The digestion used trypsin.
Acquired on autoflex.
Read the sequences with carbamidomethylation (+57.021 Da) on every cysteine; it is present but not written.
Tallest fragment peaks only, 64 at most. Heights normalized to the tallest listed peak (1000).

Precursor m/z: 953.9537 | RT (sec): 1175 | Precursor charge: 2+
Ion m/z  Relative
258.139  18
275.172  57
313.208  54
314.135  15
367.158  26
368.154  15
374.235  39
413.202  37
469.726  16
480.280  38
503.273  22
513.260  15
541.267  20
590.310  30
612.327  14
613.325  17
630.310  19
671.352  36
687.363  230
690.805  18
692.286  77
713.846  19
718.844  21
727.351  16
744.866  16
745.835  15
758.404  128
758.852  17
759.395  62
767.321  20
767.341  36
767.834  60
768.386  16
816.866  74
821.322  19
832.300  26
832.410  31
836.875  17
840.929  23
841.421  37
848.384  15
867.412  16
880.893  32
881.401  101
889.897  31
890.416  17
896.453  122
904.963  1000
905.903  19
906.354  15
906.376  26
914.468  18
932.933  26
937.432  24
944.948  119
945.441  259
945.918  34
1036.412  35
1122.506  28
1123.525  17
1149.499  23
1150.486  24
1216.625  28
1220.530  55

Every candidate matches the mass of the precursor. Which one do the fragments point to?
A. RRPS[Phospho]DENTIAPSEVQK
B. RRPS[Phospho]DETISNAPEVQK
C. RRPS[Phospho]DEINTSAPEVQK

Candidate A: RRPS[Phospho]DENTIAPSEVQK.

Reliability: secure, 98%
Fragment matches:
m/z 258.139: y2-NH3
m/z 275.172: y2
m/z 313.208: b2
m/z 314.135: int(PSE)
m/z 374.235: y3
m/z 413.202: int(PSEV)
m/z 469.726: b8-H3PO4^2
m/z 503.273: y4
m/z 590.310: y5
m/z 687.363: y6
m/z 692.286: b5
m/z 758.404: y7
m/z 767.341: b13^2
m/z 816.866: b14^2
m/z 821.322: b6
m/z 880.893: b15^2
m/z 904.963: p-H3PO4^2
m/z 944.948: p-H2O^2
m/z 945.441: p-NH3^2
m/z 1036.412: b8
m/z 1149.499: b9
m/z 1220.530: b10